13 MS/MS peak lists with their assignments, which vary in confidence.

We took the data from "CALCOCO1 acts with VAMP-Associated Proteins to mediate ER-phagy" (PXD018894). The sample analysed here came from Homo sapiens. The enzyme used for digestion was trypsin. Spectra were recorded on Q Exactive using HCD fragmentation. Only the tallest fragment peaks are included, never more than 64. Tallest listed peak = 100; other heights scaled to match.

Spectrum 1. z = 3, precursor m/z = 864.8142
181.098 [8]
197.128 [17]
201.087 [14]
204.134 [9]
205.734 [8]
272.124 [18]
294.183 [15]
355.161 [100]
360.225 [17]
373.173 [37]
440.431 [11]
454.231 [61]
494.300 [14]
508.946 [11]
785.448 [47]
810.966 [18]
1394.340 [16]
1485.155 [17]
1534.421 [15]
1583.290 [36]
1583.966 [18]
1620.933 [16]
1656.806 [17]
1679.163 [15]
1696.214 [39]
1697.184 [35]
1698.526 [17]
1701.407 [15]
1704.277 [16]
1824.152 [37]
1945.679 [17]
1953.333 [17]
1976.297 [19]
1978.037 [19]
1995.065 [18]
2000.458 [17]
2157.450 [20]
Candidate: [Formyl]-TAATVTSALQPPVLSLTQPTQVGVGK, toss-up, 40%
Marked peaks: 197.128 int PV | 201.087 b2 | 204.134 y2 | 272.124 b3 | 294.183 y6^2 | 355.161 b4-H2O | 360.225 y4 | 373.173 b4 | 454.231 b5-H2O | 494.300 int PPVLS | 785.448 y8 | 810.966 y16^2 | 1620.933 y16

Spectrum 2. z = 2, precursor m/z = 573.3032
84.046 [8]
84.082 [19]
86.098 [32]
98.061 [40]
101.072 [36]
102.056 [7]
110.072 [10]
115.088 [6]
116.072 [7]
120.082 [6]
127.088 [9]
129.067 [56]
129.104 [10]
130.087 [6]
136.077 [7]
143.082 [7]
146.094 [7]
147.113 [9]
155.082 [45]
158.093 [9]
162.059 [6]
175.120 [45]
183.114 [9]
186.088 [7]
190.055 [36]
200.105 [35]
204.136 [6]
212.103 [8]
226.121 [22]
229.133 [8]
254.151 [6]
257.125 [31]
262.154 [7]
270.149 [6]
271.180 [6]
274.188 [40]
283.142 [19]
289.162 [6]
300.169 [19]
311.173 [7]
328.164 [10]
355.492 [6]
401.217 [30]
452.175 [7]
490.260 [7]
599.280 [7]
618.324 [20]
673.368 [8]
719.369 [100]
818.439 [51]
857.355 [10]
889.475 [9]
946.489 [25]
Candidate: GAAGAVTQS[Formyl]LSR, likely, 70%; else GAAGAVTQSLS[Formyl]R, long shot, 15%
Marked peaks, taking the likeliest candidate: 84.046 immonium Q-NH3 | 86.098 immonium L/I | 101.072 a2 | 115.088 int AA-CO | 129.067 b2 | 143.082 int AA | 158.093 y1-NH3 | 175.120 y1 | 200.105 b3 | 229.133 a4 | 257.125 b4 | 262.154 y2 | 300.169 a5 | 328.164 b5 | 490.260 y4 | 618.324 y5 | 719.369 y6 | 818.439 y7 | 889.475 y8 | 946.489 y9

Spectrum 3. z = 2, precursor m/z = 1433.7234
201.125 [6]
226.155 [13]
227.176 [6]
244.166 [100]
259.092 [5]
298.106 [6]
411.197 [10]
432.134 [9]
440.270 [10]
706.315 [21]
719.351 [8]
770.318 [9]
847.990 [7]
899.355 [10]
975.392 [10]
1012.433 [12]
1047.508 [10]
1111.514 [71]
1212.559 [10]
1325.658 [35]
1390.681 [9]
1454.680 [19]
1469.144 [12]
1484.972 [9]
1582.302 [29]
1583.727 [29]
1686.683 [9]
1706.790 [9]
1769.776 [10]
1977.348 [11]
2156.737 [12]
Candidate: [Formyl]-EPRPM[Oxidation]DELVTLEEADGGSDILLVVPK, long shot, 35%
Marked peaks: 201.125 int VT | 226.155 y2-H2O | 227.176 int IL | 244.166 y2 | 259.092 int EE | 411.197 b3 | 706.315 b6-CH4SO | 770.318 b6 | 899.355 b7 | 1012.433 b8 | 1047.508 b9-CH4SO | 1111.514 b9 | 1212.559 b10 | 1325.658 b11 | 1390.681 b12-CH4SO | 1454.680 b12 | 1583.727 b13 | 1769.776 b15

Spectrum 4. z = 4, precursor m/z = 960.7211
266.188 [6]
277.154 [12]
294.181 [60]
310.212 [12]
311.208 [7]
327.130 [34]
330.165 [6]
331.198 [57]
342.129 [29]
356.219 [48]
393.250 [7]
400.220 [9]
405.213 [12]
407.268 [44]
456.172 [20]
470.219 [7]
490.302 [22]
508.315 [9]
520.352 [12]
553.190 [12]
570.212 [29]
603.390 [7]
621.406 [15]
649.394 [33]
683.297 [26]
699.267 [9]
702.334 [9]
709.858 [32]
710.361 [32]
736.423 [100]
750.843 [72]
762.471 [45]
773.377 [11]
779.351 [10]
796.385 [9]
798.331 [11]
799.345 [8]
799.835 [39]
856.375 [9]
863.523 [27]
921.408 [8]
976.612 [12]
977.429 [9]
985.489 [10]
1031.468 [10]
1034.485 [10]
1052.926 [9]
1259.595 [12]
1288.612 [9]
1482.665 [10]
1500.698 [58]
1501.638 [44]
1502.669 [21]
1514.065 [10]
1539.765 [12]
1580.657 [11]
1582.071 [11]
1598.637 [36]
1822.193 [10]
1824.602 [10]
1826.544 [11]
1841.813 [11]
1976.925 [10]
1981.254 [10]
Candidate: LLEPPVLTLDPNDENLILEIPDEKEEATSNS[Phospho]PSK, likely, 75%; else LLEPPVLTLDPNDENLILEIPDEKEEATS[Phospho]NSPSK, long shot, 10%
Marked peaks, taking the likeliest candidate: 294.181 int PPV | 310.212 int PVL | 327.130 int DPN | 330.165 int TLD | 331.198 y3 | 342.129 int PDE | 356.219 b3 | 400.220 y4-H3PO4 | 407.268 int PPVL | 456.172 int PNDE | 508.315 int PPVLT | 570.212 int PNDEN | 649.394 b6 | 683.297 int PNDENL | 699.267 y6 | 702.334 y7-H3PO4 | 750.843 y14-H3PO4^2 | 762.471 b7 | 773.377 y8-H3PO4 | 799.835 y14^2 | 856.375 y15^2 | 863.523 b8 | 976.612 b9 | 977.429 y17^2 | 1031.468 y10-H3PO4 | 1288.612 y12-H3PO4 | 1500.698 y14-H3PO4 | 1580.657 y14-H2O | 1598.637 y14

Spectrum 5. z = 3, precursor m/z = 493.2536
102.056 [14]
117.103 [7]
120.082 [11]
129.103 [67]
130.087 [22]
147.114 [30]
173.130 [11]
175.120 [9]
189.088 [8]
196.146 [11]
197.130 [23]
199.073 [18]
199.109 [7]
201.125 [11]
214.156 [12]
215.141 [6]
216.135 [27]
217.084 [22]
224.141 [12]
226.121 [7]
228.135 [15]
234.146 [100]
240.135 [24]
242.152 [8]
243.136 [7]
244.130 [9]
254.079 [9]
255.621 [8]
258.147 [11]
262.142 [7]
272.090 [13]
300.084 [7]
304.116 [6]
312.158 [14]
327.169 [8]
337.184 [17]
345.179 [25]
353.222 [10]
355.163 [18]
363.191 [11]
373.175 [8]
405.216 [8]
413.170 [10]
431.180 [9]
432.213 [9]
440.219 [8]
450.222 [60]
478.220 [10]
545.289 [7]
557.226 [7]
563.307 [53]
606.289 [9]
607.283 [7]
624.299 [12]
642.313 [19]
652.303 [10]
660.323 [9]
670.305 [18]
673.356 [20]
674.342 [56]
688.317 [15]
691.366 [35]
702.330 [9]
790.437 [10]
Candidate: EKDS[Formyl]SLVQLSESK, toss-up, 45%; else EKDSS[Formyl]LVQLSESK, toss-up, 45%
Marked peaks, taking the likeliest candidate: 102.056 a1 | 129.103 y1-H2O | 130.087 y1-NH3 | 147.114 y1 | 173.130 int SL-CO | 189.088 int SE-CO | 199.073 int SE-H2O | 201.125 int SL | 214.156 int QL-CO | 216.135 y2-H2O | 217.084 int SE | 228.135 int VQ | 234.146 y2 | 240.135 b2-H2O | 242.152 int QL | 244.130 int KD | 258.147 b2 | 304.116 int SES | 337.184 y6-H2O^2 | 345.179 a3 | 355.163 b3-H2O | 363.191 y3 | 373.175 b3 | 431.180 int DS[Formyl]SL | 432.213 y4-H2O | 450.222 y4 | 557.226 b5-H2O | 563.307 y5 | 660.323 a6 | 670.305 b6-H2O | 673.356 y6-H2O | 674.342 y6-NH3 | 688.317 b6 | 691.366 y6 | 790.437 y7

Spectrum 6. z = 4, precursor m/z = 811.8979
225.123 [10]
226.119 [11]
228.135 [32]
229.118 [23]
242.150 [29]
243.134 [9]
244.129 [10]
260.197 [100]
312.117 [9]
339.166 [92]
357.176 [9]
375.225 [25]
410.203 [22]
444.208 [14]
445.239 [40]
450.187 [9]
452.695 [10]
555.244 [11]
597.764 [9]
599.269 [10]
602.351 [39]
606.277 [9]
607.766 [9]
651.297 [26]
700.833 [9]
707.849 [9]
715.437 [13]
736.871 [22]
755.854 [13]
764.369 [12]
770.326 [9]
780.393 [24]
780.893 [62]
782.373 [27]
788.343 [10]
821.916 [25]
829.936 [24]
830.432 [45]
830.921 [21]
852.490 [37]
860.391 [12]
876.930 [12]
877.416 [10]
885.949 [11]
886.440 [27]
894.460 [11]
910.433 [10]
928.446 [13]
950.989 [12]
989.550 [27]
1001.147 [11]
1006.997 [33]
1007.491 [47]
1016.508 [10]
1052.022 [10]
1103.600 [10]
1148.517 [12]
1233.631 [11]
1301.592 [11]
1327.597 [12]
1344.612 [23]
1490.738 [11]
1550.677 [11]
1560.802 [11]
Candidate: EVQADKEQSEAELQVAQQEN[Deamidated]HHLNLDLK, long shot, 30%; else EVQADKEQSEAELQVAQ[Deamidated]QENHHLNLDLK, long shot, 25%; else EVQADKEQSEAELQVAQQ[Deamidated]ENHHLNLDLK, long shot, 20%; else EVQADKEQSEAELQ[Deamidated]VAQQENHHLNLDLK, long shot, 5%
Marked peaks, taking the likeliest candidate: 225.123 int EL-H2O | 228.135 int VQ | 229.118 b2 | 242.150 int LQ | 243.134 int EL | 244.129 int DK | 260.197 y2 | 339.166 b3-H2O | 357.176 b3 | 375.225 y3 | 410.203 b4-H2O | 444.208 int ADKE | 599.269 b11-H2O^2 | 602.351 y5 | 715.437 y6 | 736.871 y12-NH3^2 | 780.893 y13^2 | 782.373 b7-H2O | 821.916 y14-NH3^2 | 830.432 y14^2 | 852.490 y7 | 885.949 y15-NH3^2 | 894.460 y15^2 | 910.433 b8-H2O | 928.446 b8 | 950.989 y16^2 | 989.550 y8 | 1006.997 y17-NH3^2 | 1007.491 y17-NH3^2 13C | 1233.631 y10 | 1344.612 b12 | 1560.802 y13

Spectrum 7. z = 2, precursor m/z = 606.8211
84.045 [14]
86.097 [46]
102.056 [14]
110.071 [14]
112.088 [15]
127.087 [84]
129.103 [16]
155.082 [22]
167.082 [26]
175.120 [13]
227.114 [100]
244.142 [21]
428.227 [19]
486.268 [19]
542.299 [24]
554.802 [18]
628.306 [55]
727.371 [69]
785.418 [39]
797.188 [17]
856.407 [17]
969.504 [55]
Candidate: SRLEVAEVN[Ammonia-loss]GR, likely, 70%
Marked peaks: 84.045 immonium E-H2O | 86.097 immonium L/I | 102.056 immonium E | 112.088 immonium R-NH3 | 175.120 y1 | 227.114 b2-NH3 | 244.142 b2 | 428.227 y4 | 486.268 b4 | 628.306 y6 | 727.371 y7 | 785.418 b7 | 969.504 y9

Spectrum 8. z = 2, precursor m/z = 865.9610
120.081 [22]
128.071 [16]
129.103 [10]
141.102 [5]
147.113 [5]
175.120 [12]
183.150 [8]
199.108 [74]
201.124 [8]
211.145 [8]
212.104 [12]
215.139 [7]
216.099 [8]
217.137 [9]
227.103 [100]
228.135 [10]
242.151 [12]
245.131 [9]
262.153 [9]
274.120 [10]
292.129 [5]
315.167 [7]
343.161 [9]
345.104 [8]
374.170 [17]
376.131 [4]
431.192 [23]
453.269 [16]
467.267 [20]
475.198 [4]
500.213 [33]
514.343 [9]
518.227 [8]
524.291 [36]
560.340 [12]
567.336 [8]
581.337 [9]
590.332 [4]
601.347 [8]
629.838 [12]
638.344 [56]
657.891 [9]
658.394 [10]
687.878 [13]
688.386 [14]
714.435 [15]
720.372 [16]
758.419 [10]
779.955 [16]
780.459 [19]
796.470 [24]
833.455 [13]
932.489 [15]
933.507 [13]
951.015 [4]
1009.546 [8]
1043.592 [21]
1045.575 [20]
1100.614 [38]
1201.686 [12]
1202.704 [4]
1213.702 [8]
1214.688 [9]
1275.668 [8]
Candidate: [Delta:H(2)C(2)]-AEFGSLGPLLC[Carbamidomethyl]SQVVK, very likely, 85%
Marked peaks: 120.081 immonium F | 129.103 y1-H2O | 147.113 y1 | 199.108 a2 | 227.103 b2 | 274.120 int FGS-H2O | 292.129 int FGS | 315.167 int SQV | 374.170 b3 | 376.131 int C[Carbamidomethyl]SQ | 431.192 b4 | 475.198 int C[Carbamidomethyl]SQV | 500.213 b5-H2O | 518.227 b5 | 560.340 y5 | 720.372 y6 | 833.455 y7 | 1043.592 y9 | 1100.614 y10 | 1213.702 y11

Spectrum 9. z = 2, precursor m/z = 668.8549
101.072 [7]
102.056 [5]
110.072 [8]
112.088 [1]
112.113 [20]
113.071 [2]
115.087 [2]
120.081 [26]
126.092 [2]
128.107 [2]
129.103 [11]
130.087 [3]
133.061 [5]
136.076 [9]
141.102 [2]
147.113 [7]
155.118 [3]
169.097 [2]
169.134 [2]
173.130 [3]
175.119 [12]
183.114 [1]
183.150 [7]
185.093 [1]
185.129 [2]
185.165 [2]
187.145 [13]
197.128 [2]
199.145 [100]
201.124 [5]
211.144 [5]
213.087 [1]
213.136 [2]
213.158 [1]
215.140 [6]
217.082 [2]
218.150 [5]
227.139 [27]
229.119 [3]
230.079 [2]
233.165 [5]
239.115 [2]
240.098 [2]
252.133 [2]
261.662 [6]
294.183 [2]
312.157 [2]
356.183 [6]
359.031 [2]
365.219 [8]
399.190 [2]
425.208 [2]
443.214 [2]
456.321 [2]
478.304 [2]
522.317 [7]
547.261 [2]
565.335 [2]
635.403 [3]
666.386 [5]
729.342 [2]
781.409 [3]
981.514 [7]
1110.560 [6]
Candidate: [Delta:H(2)C(2)]-SLESLDTSLFAK, very likely, 85%
Marked peaks: 102.056 immonium E | 120.081 immonium F | 129.103 y1-H2O | 130.087 y1-NH3 | 147.113 y1 | 199.145 a2 | 201.124 y2-NH3 | 217.082 int ES | 218.150 y2 | 227.139 b2 | 229.119 int LD | 356.183 b3 | 365.219 y3 | 425.208 b4-H2O | 443.214 b4 | 478.304 y4 | 565.335 y5 | 666.386 y6 | 781.409 y7 | 1110.560 y10

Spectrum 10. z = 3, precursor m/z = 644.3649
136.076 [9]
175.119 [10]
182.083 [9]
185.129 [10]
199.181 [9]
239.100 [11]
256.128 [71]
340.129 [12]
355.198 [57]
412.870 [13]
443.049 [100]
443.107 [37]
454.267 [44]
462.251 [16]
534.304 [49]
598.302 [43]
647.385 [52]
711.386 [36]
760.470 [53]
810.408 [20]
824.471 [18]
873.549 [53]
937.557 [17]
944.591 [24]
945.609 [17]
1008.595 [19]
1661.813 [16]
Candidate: [Acetyl]-VNVVQNNLALLIYLM[Oxidation]R, very likely, 90%
Marked peaks: 136.076 immonium Y | 175.119 y1 | 185.129 int LA | 239.100 b2-NH3 | 256.128 b2 | 355.198 b3 | 454.267 b4 | 534.304 y4-CH4SO | 598.302 y4 | 647.385 y5-CH4SO | 711.386 y5 | 760.470 y6-CH4SO | 810.408 b7 | 824.471 y6 | 937.557 y7 | 944.591 y8-CH4SO | 1008.595 y8

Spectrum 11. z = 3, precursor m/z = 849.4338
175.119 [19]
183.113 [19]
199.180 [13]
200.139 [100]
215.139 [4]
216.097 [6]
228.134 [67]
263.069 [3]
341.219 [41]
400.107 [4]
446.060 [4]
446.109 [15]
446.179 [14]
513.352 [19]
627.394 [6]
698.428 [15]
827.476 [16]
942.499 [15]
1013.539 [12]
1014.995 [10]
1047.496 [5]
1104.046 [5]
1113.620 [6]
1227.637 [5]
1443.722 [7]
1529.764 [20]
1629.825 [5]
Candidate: NILITTNM[Oxidation]VSSQNTAN[Deamidated]EANPLKR, very likely, 95%
Marked peaks: 175.119 y1 | 200.139 a2 | 215.139 int IT | 216.097 int TN | 228.134 b2 | 341.219 b3 | 513.352 y4 | 627.394 y5 | 698.428 y6 | 827.476 y7 | 942.499 y8 | 1013.539 y9 | 1443.722 y13 | 1629.825 y15

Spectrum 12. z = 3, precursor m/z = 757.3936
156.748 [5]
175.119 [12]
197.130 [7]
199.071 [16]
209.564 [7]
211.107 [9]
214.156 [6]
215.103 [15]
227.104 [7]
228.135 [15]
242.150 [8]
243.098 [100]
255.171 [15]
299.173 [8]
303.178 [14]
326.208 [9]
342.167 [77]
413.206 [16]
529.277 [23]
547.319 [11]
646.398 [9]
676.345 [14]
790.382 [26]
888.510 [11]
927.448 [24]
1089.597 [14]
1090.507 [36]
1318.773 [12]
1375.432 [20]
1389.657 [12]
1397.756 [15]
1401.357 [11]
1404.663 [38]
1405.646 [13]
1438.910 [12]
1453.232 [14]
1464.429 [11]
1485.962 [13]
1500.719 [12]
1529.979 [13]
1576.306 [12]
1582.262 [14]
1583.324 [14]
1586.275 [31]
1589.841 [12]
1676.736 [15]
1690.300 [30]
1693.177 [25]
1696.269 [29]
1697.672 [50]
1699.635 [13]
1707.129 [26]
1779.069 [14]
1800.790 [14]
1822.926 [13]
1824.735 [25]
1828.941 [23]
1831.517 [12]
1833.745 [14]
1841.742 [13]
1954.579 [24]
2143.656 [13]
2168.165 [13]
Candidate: [Delta:H(2)C(2)]-TDVAVQIISNIYHNFPEQR, very likely, 85%
Marked peaks: 175.119 y1 | 215.103 a2 | 243.098 b2 | 299.173 int AVQ | 303.178 y2 | 342.167 b3 | 413.206 b4 | 529.277 y4 | 676.345 y5 | 790.382 y6 | 927.448 y7 | 1090.507 y8 | 1404.663 y11 | 1500.719 y12-NH3

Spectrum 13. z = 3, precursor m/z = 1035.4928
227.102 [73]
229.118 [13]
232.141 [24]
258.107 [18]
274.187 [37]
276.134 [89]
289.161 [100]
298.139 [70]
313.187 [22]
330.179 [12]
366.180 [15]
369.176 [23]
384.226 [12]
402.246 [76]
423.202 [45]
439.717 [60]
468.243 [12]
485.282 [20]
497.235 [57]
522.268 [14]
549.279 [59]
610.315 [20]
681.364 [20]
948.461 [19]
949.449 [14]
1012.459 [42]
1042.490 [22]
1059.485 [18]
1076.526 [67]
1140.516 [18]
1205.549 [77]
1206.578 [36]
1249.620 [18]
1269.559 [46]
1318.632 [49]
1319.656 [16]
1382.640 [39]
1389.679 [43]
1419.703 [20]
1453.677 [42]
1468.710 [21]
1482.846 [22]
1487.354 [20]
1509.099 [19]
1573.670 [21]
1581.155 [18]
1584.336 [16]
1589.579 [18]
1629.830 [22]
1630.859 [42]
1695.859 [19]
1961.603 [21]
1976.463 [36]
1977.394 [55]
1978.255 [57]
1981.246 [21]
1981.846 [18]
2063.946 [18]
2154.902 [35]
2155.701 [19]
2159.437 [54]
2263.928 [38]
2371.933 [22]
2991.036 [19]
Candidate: GFAFVEYEVPEAAQLALEQM[Dioxidation]NSVM[Oxidation]LGGR, toss-up, 40%
Marked peaks: 232.141 y2 | 276.134 b3 | 289.161 y3 | 298.139 int PEA | 313.187 int AQL | 366.180 int FAF | 369.176 int PEAA | 384.226 int AAQL | 402.246 y4 | 423.202 b4 | 485.282 y5-CH4SO | 497.235 int PEAAQ | 522.268 b5 | 549.279 y5 | 610.315 int PEAAQL | 948.461 y9-CH4SO | 1012.459 y9 | 1042.490 b9 | 1140.516 y10 | 1269.559 y11 | 1382.640 y12 | 1389.679 y13-CH4SO | 1453.677 y13